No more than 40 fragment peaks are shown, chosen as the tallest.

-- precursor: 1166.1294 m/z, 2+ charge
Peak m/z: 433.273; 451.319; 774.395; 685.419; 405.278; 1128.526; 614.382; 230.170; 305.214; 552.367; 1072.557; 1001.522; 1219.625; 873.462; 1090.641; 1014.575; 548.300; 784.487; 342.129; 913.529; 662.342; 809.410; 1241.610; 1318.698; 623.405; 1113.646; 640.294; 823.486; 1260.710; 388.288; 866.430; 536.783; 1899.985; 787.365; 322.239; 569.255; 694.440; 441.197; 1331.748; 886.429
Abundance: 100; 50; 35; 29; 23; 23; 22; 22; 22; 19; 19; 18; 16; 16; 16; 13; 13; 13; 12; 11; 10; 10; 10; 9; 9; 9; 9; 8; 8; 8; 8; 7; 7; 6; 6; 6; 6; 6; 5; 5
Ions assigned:
* 451.319 = y1 +K[+304.2071]
* 552.367 = y2 +T
* 623.405 = y3 +A
* 694.440 = y4 +A
* 823.486 = y5 +E
* 1090.641 = y8 +PAV
* 433.273 = b1 +[+304.2071]-Q
* 548.300 = b2 +D
* 662.342 = b3 +N
* 809.410 = b4 +F
* 866.430 = b5 +G
* 1128.526 = b7 +FD
* 1241.610 = b8 +L
* 405.278 = a1
* 305.214 = intact tag
Candidate peptides: {"[+304.2071]-QDNFGFDLPAVEAATK[+304.2071]": 0.99}
Mods: a TMTpro tag on the N-terminus and a TMTpro tag on K16 | Elemental formula: C93[13C]14H165N21[15N]4O32 | Error: +1.7 ppm | Intensity explained: 51% | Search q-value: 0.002 | Species: Mus musculus | Peptide ends: one end was not made by the enzyme | Order not shown by the fragments: F6-D7, P9-V11

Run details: Sample origin: Mus musculus. Conditions of this sample: strain: C57BL/6J; genotype: wild type; mixed in run: ages 6, 15, 24 and 30 months. Cleavage enzyme: trypsin. Tandem mass spectra were obtained on Orbitrap Fusion Lumos.